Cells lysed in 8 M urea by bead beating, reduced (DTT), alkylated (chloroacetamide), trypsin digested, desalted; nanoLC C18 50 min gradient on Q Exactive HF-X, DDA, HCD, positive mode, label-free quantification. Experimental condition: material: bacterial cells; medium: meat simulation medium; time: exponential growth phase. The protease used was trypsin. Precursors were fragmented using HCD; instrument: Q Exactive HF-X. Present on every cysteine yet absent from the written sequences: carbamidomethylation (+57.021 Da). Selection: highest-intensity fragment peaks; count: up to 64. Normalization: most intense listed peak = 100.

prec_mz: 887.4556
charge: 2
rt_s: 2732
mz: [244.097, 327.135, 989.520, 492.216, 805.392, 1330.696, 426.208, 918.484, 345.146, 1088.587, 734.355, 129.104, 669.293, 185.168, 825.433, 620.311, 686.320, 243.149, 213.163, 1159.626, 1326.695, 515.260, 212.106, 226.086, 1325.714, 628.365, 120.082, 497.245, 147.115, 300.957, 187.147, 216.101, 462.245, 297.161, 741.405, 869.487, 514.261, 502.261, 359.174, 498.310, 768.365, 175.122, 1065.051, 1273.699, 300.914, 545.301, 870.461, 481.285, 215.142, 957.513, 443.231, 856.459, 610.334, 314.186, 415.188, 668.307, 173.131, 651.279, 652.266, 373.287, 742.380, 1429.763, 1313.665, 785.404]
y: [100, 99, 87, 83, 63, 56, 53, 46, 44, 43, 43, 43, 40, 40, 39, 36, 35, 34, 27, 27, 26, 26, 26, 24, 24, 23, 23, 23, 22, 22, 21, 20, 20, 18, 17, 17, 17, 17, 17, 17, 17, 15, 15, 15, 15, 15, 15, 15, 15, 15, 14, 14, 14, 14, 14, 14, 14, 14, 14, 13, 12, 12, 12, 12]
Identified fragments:
imm F	120.082
int(PN)	212.106
a2	216.101
b2-H2O	226.086
int(NK)	243.149
b2	244.097
int(ANK)	314.186
b3-H2O	327.135
b3	345.146
int(PNF)	359.174
b4-H2O	426.208
y4	492.216
y5	620.311
b7-H2O	668.307
b7-NH3	669.293
b7	686.320
y6	734.355
b8-NH3	768.365
y7	805.392
y8	918.484
y9	989.520
y10	1088.587
y11	1159.626
y13-NH3	1313.665
y13	1330.696
y14	1429.763
Call: NETVGNAVALANKPNFD
Probability: 0.99
Modified residues: none
Matched intensity: 59%
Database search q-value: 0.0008
Measured neutral mass: 1772.897 Da
Termini: one end was not made by the enzyme
Order not fixed by the main ion series: N1-E2, G5-N6, P14-D17